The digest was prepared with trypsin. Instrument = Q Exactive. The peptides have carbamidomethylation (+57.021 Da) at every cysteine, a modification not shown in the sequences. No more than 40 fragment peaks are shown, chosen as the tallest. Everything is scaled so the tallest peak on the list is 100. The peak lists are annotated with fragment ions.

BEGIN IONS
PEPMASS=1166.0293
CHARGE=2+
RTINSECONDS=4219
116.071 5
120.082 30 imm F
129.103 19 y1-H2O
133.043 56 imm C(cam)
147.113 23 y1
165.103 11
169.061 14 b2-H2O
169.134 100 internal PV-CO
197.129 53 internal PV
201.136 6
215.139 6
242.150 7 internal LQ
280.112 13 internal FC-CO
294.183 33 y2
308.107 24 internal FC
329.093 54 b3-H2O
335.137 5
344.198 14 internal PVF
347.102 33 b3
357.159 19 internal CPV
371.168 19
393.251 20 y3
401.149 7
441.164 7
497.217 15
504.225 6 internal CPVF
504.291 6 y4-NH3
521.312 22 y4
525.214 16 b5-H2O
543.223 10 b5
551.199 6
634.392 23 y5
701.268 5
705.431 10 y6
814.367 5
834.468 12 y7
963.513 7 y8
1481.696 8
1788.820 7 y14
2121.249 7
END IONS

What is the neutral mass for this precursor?
From (m/z − 1.00728) × 2 we get 2330.044 Da.

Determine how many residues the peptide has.
Residues: 19.

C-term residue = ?
Lysine, written K.

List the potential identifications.
EGCPVFCFDQQEEALQVFK
How sure: firm, 99%
Next best: -

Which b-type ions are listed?
b3 and b5.

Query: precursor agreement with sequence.
A theoretical m/z of 1166.0247 puts the error at +4.0 ppm.